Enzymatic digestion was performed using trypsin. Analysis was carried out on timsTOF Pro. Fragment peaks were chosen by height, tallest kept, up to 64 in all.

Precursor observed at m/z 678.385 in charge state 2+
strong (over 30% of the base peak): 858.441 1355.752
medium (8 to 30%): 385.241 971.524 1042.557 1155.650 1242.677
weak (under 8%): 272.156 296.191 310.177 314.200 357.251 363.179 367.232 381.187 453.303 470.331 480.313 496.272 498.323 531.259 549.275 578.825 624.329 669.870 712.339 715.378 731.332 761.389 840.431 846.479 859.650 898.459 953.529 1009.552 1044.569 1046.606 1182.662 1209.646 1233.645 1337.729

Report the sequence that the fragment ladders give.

In neutral form, the 2+ precursor at m/z 678.385 has a mass of 1354.755 Da.

In the y series, reading runs from the C-terminus and begins at water plus a proton (19.018):
y2 310.177: +291.159 = tentatively K + Y, order unknown
y 496.272: +186.095 = tentatively W, or S + V, order unknown
y 624.329: +128.057 = Q
y 761.389: +137.060 = H
y 858.441: +97.052 = P
y 971.524: +113.083 = L/I
y 1042.557: +71.033 = A
y 1155.650: +113.093 = L/I
y 1242.677: +87.027 = S
From the final y ion to the whole peptide (MH+): 113.09 = L/I

b ions in order from the N-terminus, measured from a proton (1.007):
b 314.200: +313.193 = a gap of unknown composition
b 385.241: +71.041 = A
b 498.323: +113.082 = L/I
b 1046.606: +548.283 = a gap of unknown composition
Difference between MH+ less water and the last b ion: 291.15 = tentatively K + Y, order unknown

What the steps support is LSLALPHQ{186.095}{291.159}; they leave the rest open. Mass does not tell L from I, so L stands for either.

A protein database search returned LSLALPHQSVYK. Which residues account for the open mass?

SV accounts for the 186.095 gap (calc. 186.100).
YK accounts for the 291.159 gap (calc. 291.158).
Whole peptide: calculated 1354.761 Da, measured 1354.755.

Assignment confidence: 99%
Explained peaks: 310.177 (y2 +YK) | 496.272 (y4 +SV) | 624.329 (y5 +Q) | 761.389 (y6 +H) | 858.441 (y7 +P) | 971.524 (y8 +L) | 1042.557 (y9 +A) | 1155.650 (y10 +L) | 1242.677 (y11 +S) | 314.200 (b3 +LSL) | 385.241 (b4 +A) | 498.323 (b5 +L) | 1046.606 (b10) | 1209.646 (b11 +Y) | 840.431 (y7-H2O) | 953.529 (y8-H2O) | 296.191 (b3-H2O) | 367.232 (b4-H2O) | 480.313 (b5-H2O) | 470.331 (a5) | 669.870 (precursor-NH3^2) | 1355.752 (precursor) | 272.156 (internal-SLA) | 549.275 (internal-PHQSV) | 712.339 (internal-PHQSVY)